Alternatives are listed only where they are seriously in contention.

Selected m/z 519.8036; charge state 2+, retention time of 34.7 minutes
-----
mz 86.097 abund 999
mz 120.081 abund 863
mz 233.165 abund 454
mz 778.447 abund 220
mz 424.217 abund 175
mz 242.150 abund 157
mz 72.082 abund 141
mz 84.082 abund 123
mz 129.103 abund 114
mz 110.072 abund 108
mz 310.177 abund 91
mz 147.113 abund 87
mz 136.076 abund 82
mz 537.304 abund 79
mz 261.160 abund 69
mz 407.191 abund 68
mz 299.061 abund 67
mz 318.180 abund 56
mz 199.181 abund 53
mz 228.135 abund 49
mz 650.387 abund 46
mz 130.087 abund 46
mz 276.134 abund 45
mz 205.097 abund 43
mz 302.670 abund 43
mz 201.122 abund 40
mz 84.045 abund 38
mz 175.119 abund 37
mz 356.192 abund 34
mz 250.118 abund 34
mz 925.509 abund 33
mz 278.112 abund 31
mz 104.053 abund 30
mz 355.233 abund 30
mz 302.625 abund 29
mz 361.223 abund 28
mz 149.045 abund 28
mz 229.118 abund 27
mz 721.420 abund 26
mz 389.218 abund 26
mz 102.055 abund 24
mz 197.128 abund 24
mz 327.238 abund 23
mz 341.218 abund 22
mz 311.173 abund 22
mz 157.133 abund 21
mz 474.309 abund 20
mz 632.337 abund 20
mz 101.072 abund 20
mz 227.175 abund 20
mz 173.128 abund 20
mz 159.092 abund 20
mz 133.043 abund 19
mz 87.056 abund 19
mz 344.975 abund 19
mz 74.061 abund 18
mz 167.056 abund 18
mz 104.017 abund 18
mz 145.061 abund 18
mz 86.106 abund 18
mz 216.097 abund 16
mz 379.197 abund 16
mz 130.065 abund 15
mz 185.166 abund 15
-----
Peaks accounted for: y1 at 147.113, y2 at 310.177, y3 at 424.217, y4 at 537.304, y5 at 650.387, y6 at 721.420, y7 at 778.447, y8 at 925.509, b2 at 261.160, b3 at 318.180, b4 at 389.218, y1-H2O at 129.103, y1-NH3 at 130.087, y3-NH3 at 407.191, a2 at 233.165, a4 at 361.223, int. LI-CO at 199.181, int. FG at 205.097, int. LI at 227.175, int. IN at 228.135, int. GAL at 242.150, int. NY-CO at 250.118, int. FGA at 276.134, int. NY at 278.112, int. LIN at 341.218, int. GALI at 355.233, immonium K-NH3 at 84.082, immonium L/I at 86.097, immonium N at 87.056, immonium F at 120.081, immonium Y at 136.076
First choice: LFGALINYK
Confidence: confident
Could also be: none close
Modified residues: none | Chemical formula: C51H79N11O12 | Calculated monoisotopic mass: 1037.5910 Da | Bond coverage: 8 of 8 | Neutral mass: 1037.593 Da

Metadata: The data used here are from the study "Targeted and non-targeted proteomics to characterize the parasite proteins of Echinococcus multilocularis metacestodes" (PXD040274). The material is from Echinococcus multilocularis. Sample details: material: metacestode vesicle tissue; method: nanoLC C18, Q Exactive, data-dependent label-free. Digested with trypsin. The peptide ions were fragmented by HCD.